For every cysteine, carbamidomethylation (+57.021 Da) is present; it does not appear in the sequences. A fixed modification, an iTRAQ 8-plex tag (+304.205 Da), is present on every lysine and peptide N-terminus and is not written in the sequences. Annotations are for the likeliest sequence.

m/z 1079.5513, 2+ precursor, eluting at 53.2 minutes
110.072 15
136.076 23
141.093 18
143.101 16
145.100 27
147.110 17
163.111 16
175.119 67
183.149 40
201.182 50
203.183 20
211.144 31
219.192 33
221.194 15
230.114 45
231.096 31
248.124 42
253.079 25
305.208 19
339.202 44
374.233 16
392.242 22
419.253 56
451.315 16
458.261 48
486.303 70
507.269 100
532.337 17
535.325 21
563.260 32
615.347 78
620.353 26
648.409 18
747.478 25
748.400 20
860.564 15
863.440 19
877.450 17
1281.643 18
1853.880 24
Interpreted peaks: 175.119 -> y1 | 486.303 -> y4 | 615.347 -> y5 | 1281.643 -> y11 | 392.242 -> b1 | 507.269 -> b2 | 620.353 -> b3 | 748.400 -> b4 | 877.450 -> b5
Suggested sequence: SDIQEGFFSLDEPLTR (prob. 0.99)
Modified residues: only the fixed ones
Matched intensity: 33%
Bond coverage: 8 of 15
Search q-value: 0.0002
Protein match: Beta-1,3-glucan-binding protein (C7M84_006714, A0A3R7PKG4)
Residues: 236-251
Measured neutral mass: 2157.088 Da
Stretches of unproven order: G6-D11, P13-T15

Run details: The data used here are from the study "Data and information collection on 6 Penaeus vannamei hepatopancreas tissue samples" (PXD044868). The analysed material came from Penaeus vannamei. The sample: material: hepatopancreas; treatment: white spot syndrome virus infection; time: 12 h post infection. Digestion: trypsin. Instrument used: Q Exactive HF.